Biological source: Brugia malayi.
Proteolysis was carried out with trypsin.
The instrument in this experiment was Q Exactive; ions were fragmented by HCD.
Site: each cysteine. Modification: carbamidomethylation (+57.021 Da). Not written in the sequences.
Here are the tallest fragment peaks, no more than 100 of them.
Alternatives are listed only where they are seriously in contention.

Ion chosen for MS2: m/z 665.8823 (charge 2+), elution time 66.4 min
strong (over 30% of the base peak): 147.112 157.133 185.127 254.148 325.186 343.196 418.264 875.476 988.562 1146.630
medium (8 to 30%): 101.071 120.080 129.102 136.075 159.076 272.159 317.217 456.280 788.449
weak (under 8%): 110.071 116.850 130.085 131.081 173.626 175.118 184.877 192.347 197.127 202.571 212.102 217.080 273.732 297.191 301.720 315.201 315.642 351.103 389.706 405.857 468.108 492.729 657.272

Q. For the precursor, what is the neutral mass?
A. Neutral mass = 2 × (m/z − 1.00728) = 1329.750 Da.

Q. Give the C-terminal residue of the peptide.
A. Lysine, symbol K.

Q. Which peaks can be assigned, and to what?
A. Imm-Q at 101.07; y1-H2O at 129.10; y1-NH3 at 130.09; int(AS-CO) at 131.08; y1 at 147.11; a2 at 157.13; int(AS) at 159.08; b2 at 185.13; int(SE) at 217.08; b3-H2O at 254.15; b3 at 272.16; a4 at 315.20; y3 at 317.22; b4-H2O at 325.19; b4 at 343.20; y4 at 418.26; b5 at 456.28; y7 at 788.45; y8 at 875.48; y9 at 988.56; y11 at 1146.63

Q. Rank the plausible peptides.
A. LASAISEQITGIK
Confidence in the match: secure

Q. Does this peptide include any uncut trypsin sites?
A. None were missed.